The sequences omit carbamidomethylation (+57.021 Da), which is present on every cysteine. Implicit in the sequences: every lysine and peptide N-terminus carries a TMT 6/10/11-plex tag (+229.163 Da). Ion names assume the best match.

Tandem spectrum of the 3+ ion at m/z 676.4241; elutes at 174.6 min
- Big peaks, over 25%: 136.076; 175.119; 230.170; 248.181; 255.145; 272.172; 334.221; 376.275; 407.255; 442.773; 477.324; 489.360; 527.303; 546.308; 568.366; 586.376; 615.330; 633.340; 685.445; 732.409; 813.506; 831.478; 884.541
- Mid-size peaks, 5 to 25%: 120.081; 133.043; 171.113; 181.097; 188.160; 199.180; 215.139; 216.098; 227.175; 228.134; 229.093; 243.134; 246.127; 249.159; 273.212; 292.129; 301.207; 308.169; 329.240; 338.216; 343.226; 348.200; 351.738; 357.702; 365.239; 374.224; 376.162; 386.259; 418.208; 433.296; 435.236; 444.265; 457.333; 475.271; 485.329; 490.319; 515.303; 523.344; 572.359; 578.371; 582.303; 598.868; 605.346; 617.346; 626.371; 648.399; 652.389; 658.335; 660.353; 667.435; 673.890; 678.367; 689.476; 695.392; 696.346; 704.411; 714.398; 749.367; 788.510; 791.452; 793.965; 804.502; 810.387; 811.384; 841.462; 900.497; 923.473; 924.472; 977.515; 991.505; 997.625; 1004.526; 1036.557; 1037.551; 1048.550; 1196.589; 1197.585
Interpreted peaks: tag ion (230.170); b1 (329.240); y4++ (338.216); y1 (376.275); b2 (386.259); a3 (457.333); y2 (477.324); b3 (485.329); b4-H2O (568.366); y8++ (572.359); y3 (578.371); b4 (586.376); b5-H2O (667.435); b5 (685.445); y5 (788.510); b6 (813.506); b7 (884.541); b8 (997.625)
Interpretation: VGVTVQALLELPTTK
Conf.: 99%
Modified residues: only the fixed ones | Elemental formula: C87[13C]8H165N19[15N]2O26 | Calculated monoisotopic mass: 2026.2444 Da | Bond coverage: 13 of 14 | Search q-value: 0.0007 | From protein: Leucine-rich repeat and calponin homology domain-containing protein 2 (LRCH2, Q5VUJ6) | Stretches of unproven order: L9-E10

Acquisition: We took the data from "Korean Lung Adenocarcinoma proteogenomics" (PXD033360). The material is from Homo sapiens. Digested with trypsin. MS/MS on Q Exactive, fragmentation by HCD.